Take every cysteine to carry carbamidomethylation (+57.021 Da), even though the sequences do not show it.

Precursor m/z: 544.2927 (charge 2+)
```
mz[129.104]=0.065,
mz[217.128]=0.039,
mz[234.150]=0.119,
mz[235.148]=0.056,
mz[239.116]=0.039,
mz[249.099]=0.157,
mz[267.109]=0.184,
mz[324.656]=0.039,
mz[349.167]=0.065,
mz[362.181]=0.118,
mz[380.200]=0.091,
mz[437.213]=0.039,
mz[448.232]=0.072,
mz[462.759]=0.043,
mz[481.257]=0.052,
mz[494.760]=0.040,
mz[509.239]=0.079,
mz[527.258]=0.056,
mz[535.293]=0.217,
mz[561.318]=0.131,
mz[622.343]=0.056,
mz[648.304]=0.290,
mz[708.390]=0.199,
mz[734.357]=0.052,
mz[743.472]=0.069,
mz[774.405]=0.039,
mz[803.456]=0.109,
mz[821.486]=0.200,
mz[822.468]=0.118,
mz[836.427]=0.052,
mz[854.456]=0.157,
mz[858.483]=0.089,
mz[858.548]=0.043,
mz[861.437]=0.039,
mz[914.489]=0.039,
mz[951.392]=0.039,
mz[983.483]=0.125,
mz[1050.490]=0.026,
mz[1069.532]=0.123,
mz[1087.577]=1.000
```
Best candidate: EHLFLVDSK (prob. 99%)
Molecular formula: C50H78N12O15 | Calculated monoisotopic mass: 1086.5710 Da | Mass error: -0.1 ppm | Backbone bonds with an ion: 6 of 8 | Protein's organism: Fasciola hepatica | Observed mass: 1086.571 Da | Residues whose order the peaks leave open: E1-H2, S8-K9
Marked peaks:
ion	m/z
y3	349.167
y4	448.232
y5	561.318
y6	708.390
y7	821.486
b2	267.109
b3	380.200
b4	527.258
b7	854.456
y7-H2O	803.456
b2-H2O	249.099
b3-H2O	362.181
b5-H2O	622.343
b7-H2O	836.427
a2	239.116
p-H2O++	535.293
p	1087.577

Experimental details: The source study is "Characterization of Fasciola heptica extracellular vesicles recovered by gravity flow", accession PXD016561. The sample was taken from Fasciola hepatica. The study characterises the protein cargo of extracellular vesicles released in vitro by adult Fasciola hepatica and isolated by a gravity flow dialysis method, comparing it with vesicles from differential centrifugation, and tests their immunomodulatory effects on murine dendritic cells. The deposited data are a shotgun proteomics identification of the gravity-flow vesicles. Recorded for this sample: material: extracellular vesicles from excretory-secretory products; time: adult stage, 5 h culture; extract: gravity flow dialysis isolation. The protease used was trypsin.